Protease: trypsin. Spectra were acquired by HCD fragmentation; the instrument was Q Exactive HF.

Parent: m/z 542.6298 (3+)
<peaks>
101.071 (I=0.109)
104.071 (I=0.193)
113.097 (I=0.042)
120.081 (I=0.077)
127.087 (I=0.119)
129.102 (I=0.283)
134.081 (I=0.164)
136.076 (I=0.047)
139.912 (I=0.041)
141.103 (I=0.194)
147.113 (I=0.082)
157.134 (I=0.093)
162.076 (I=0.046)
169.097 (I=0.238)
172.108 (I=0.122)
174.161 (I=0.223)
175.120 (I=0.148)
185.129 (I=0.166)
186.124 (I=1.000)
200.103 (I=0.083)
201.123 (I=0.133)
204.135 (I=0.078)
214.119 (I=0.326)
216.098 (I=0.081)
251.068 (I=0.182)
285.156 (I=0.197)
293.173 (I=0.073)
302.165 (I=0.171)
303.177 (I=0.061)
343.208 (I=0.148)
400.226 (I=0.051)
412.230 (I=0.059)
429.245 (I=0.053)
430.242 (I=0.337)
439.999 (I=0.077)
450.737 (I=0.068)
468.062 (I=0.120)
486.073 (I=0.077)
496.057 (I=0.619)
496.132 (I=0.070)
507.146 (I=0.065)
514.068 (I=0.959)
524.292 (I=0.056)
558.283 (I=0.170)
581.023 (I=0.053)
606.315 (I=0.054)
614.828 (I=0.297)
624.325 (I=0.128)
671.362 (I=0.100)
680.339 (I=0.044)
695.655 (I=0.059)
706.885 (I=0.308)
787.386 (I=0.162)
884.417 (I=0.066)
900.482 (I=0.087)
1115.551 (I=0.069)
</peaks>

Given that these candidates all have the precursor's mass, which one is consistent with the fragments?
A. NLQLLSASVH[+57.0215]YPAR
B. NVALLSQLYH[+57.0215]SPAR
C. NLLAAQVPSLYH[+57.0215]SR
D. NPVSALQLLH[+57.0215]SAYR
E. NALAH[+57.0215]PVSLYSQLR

B; NVALLSQLYH[+57.0215]SPAR. b and y ions matched to peaks: 3 for A, 15 for B, 1 for C, 1 for D and 1 for E.

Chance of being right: 90%
Fragment assignments:
* 101.071 = imm. Q
* 136.076 = imm. Y
* 141.103 = int. PA-CO
* 157.134 = int. AL-CO
* 169.097 = int. PA
* 172.108 = y3++
* 175.120 = y1
* 185.129 = int. AL
* 186.124 = a2
* 201.123 = int. LS
* 214.119 = b2
* 216.098 = int. SQ
* 285.156 = b3
* 343.208 = y3
* 412.230 = y4-H2O
* 430.242 = y4
* 450.737 = y7++
* 558.283 = y9++
* 606.315 = y5-H2O
* 614.828 = y10++
* 624.325 = y5
* 671.362 = y11++
* 706.885 = y12++
* 787.386 = y6
* 900.482 = y7
* 1115.551 = y9